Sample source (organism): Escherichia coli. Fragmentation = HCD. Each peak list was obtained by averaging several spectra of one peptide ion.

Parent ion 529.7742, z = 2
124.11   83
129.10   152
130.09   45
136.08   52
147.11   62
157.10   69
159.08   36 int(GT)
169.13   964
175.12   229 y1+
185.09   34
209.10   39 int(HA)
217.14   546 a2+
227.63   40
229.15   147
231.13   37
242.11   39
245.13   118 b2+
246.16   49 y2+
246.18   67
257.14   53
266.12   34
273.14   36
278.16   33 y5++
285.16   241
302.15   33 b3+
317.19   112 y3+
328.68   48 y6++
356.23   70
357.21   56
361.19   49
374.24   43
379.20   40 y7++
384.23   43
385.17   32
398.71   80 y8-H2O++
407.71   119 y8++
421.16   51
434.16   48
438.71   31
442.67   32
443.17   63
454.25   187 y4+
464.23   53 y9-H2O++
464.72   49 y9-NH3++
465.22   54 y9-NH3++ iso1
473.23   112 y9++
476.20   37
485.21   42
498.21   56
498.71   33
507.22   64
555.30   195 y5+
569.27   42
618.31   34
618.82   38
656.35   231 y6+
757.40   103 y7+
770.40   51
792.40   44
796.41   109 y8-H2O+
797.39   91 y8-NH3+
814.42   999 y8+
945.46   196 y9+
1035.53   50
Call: LMGTTTHAAR
Posterior probability: 99%
Alternative assignments: none in contention
PTMs: none; Theoretical neutral mass: 1057.5339 Da; Matched intensity: 55%; Bond coverage: 9 of 9; Residues whose order the peaks leave open: none